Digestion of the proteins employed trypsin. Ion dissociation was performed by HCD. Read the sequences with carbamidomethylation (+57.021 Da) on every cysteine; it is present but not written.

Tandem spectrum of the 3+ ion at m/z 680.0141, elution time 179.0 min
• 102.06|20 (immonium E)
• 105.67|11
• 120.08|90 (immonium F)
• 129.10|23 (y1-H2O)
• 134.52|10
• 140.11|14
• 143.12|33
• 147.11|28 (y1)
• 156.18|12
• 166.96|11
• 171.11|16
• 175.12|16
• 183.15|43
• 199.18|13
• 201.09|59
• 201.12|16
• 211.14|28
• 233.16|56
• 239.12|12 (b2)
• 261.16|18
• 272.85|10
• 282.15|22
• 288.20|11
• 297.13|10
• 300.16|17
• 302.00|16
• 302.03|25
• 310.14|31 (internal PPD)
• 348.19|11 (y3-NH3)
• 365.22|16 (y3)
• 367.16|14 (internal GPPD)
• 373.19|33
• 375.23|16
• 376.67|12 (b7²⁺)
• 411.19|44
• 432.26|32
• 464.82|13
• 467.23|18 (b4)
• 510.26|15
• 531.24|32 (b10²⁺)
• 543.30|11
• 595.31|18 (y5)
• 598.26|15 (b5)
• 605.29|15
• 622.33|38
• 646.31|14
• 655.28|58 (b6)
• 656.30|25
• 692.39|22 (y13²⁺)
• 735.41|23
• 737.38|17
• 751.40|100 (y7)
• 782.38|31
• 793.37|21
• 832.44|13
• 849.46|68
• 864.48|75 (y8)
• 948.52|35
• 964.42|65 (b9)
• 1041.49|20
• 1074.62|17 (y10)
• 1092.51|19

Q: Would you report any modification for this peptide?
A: No, nothing to report.

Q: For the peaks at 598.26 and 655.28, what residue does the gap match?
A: The two peaks differ by 57.02; this matches glycine (G), residue mass 57.02.

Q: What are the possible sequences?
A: THVEMGPPDPILGVTEAFK
Estimated confidence: very high

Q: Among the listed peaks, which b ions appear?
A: b2, b4, b5, b6, b7, b9 and b10.

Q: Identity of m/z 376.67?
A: m/z 376.67 is b7²⁺: the first 7 residues (THVEMGP), charge 2+.